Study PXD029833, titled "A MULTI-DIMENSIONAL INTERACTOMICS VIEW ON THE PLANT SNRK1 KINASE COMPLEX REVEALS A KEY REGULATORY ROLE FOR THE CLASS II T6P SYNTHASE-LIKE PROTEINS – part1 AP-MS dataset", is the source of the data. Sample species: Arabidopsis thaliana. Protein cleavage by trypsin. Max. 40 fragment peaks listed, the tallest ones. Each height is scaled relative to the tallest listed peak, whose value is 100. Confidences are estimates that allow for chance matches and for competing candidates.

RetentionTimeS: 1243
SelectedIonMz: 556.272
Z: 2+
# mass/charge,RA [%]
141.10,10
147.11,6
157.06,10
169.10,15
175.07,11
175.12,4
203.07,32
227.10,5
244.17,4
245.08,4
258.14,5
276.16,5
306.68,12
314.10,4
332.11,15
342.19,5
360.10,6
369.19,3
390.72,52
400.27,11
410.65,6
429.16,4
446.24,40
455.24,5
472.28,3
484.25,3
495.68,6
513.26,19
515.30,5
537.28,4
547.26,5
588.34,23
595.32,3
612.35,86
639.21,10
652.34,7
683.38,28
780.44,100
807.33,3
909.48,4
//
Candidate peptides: {"SDEPAPDRPK": 0.99}
Modified residues: none | Molecular formula: C46H74N14O18 | Share of listed intensity explained: 81% | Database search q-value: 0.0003 | Residues whose order the peaks leave open: S1-D2
Peak annotations: y7 780.44, y5 612.35, y7++ 390.72, y8-H2O++ 446.24, b2 203.07, y6 683.38, b3 332.11, int. PA 169.10, y5++ 306.68, y3 400.27, a2 175.07, int. PA-CO 141.10, y1 147.11, int. EP 227.10, precursor-H2O++ 547.26, y4 515.30, y6++ 342.19, y8++ 455.24, y2 244.17, b4 429.16, y8 909.48, int. DE 245.08, b3-H2O 314.10, int. PAPDR 537.28, y5-NH3 595.32, int. PDR 369.19